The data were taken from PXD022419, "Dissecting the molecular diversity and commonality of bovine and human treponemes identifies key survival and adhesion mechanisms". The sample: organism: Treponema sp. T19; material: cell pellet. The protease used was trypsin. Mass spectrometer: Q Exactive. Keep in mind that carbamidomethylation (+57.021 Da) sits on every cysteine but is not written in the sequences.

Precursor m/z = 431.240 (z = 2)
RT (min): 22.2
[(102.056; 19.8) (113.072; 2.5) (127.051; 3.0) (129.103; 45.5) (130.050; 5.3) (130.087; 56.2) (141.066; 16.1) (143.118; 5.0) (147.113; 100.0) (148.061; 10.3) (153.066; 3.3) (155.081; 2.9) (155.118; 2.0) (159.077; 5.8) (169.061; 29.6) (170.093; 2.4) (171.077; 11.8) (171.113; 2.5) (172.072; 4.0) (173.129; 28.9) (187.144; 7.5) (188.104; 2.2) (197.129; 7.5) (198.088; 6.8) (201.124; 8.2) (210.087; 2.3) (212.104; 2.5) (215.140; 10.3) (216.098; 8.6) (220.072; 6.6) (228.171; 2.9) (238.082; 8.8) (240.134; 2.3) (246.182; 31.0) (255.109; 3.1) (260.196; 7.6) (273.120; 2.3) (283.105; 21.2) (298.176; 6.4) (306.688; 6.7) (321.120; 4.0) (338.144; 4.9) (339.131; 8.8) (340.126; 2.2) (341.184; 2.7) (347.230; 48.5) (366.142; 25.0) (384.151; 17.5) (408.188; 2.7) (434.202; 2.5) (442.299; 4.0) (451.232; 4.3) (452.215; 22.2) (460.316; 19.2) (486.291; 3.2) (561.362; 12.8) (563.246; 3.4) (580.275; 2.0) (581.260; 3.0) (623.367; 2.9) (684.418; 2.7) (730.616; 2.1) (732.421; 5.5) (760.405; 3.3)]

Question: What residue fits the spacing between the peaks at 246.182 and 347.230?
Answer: The residue matching the gap of 101.048 is threonine (T), residue mass 101.048.

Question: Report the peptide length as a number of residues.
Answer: Its length is 8 residues.

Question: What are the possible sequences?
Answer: EGNTLTVK (very high)

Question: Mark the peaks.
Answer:
y1 147.113
y2 246.182
y3 347.230
y4 460.316
y5 561.362
y7 732.421
y1-H2O 129.103
y1-NH3 130.087
y2-H2O 228.171
y4-H2O 442.299
b2-H2O 169.061
b3-H2O 283.105
b4-H2O 384.151
a1 102.056
a2 159.077
a3 273.120
int GN 172.072
int TV-CO 173.129
int TL-CO 187.144
int NT-CO 188.104
int TL-H2O 197.129
int NT-H2O 198.088
int TV 201.124
int TL 215.140
int NT 216.098

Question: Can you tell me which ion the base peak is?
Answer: The ion observed at m/z 147.113 is y1. It represents the last residue (K), charge 1+.

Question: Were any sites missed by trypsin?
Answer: Missed cleavages: none.

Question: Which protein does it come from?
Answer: Electron transfer flavoprotein alpha/beta-subunit N-terminal domain-containing protein (HMPREF9195_00089, A0AA87NU80, Treponema medium), residues 152 to 159.